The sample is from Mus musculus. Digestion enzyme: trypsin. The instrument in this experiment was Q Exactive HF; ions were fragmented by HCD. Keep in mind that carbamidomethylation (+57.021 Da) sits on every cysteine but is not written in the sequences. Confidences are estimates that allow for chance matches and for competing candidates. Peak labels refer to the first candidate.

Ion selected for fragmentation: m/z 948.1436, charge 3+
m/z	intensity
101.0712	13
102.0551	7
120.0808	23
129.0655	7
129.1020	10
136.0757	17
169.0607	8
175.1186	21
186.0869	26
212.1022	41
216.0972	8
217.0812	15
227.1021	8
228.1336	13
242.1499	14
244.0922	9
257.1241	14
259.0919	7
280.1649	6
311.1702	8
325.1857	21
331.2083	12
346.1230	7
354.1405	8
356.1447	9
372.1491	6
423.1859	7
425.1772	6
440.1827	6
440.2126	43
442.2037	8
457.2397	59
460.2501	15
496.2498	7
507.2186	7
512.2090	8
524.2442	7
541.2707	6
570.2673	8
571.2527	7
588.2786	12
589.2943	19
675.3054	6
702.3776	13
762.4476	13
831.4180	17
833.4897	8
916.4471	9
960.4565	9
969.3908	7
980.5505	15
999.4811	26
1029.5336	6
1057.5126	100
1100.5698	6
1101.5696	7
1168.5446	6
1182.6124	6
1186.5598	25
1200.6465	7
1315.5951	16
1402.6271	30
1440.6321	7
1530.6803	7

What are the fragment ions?
immonium Q 101.07 | immonium E 102.06 | immonium F 120.08 | b2-NH3 169.06 | y1 175.12 | b2 186.09 | internal-QS 216.10 | internal-SE 217.08 | internal-EP 227.10 | internal-LQ 242.15 | b3 257.12 | internal-EE 259.09 | y3 331.21 | internal-SEE 346.12 | b4-NH3 354.14 | internal-EEP 356.14 | b5-NH3 425.18 | b5 442.20 | y4 460.25 | b6-NH3 524.24 | b6 541.27 | y5 589.29 | y6 702.38 | y7 831.42 | b9 916.45 | y8 960.46 | b10 1029.53 | y9 1057.51 | b11 1100.57 | b11 isotope 1101.57 | y10-H2O 1168.54 | b12-NH3 1182.61 | y10 1186.56 | y11 1315.60 | y12 1402.63 | y13 1530.68

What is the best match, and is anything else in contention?
  GQANAVFDILAVLQSEEPEEIEEGVR (prob. 0.99)

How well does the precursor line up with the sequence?
We calculate m/z 948.1417, so the error is +2.0 ppm.